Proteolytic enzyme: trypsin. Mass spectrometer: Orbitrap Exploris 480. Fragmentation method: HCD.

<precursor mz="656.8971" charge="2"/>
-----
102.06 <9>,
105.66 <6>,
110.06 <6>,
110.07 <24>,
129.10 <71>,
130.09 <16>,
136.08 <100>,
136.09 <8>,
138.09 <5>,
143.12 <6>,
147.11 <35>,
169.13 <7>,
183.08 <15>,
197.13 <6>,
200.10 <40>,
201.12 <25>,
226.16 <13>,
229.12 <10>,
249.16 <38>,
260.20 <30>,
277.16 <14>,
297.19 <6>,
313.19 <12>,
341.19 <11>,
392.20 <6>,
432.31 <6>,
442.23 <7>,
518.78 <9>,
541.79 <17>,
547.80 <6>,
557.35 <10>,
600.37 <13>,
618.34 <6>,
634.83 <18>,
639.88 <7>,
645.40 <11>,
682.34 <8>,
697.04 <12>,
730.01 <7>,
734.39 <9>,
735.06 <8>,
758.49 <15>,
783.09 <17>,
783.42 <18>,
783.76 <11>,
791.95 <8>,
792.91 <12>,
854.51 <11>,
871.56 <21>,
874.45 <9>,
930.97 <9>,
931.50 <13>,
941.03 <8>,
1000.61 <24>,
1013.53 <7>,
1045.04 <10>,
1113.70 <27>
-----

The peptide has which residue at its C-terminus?
Lysine (K).

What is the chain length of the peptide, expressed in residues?
Number of residues: 11.

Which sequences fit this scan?
1. AQLEILKEQIK	near certain

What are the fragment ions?
102.06 = E immonium | 129.10 = y1-H2O | 130.09 = y1-NH3 | 147.11 = y1 | 183.08 = b2-NH3 | 200.10 = b2 | 260.20 = y2 | 313.19 = b3 | 442.23 = b4 | 518.78 = b9-NH3(2+) | 557.35 = y9(2+) | 645.40 = y5 | 758.49 = y6 | 871.56 = y7 | 1000.61 = y8 | 1113.70 = y9

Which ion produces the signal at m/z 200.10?
For m/z 200.10, the assignment is b2: the first 2 residues (AQ), charge 1+.

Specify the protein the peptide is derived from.
ATP synthase subunit delta (atpH, A0A4V0YR96, Solidesulfovibrio carbinolicus), residues 170 to 180.

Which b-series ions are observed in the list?
b2, b3 and b4.